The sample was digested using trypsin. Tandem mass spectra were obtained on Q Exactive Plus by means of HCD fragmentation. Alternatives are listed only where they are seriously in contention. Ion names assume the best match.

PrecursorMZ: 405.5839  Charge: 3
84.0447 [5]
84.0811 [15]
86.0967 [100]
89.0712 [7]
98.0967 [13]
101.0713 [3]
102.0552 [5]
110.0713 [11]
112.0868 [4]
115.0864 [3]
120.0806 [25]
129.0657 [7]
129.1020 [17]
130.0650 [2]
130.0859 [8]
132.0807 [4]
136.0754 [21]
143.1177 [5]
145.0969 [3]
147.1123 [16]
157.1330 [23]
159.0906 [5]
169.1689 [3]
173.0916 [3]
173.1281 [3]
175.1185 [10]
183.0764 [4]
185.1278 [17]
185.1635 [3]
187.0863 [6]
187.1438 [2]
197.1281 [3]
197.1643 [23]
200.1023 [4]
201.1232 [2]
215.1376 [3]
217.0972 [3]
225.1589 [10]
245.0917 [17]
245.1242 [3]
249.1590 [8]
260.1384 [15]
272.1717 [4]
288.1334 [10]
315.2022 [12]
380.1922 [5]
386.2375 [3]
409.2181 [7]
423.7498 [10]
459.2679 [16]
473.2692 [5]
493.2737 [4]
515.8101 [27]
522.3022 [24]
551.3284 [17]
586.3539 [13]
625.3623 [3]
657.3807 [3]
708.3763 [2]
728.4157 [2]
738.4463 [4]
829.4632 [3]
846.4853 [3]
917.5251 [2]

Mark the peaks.
- 86.10: immonium L/I
- 112.09: immonium R-NH3
- 120.08: immonium F
- 145.10: internal AT-CO
- 157.13: a2
- 173.09: internal AT
- 175.12: y1
- 185.13: b2
- 272.17: y2
- 423.75: y7++
- 459.27: y8++
- 515.81: y9++
- 551.33: y10++
- 657.38: y5-NH3
- 728.42: y6-NH3
- 829.46: y7-NH3
- 846.49: y7
- 917.53: y8

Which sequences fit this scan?
LALATAFVRPR (secure, 99%)

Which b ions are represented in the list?
b2.

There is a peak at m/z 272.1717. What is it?
What appears at m/z 272.1717 is y2, namely the last 2 residues (PR), charge 1+.

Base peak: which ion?
m/z 86.0967 represents immonium L/I, namely the immonium ion of leucine or isoleucine.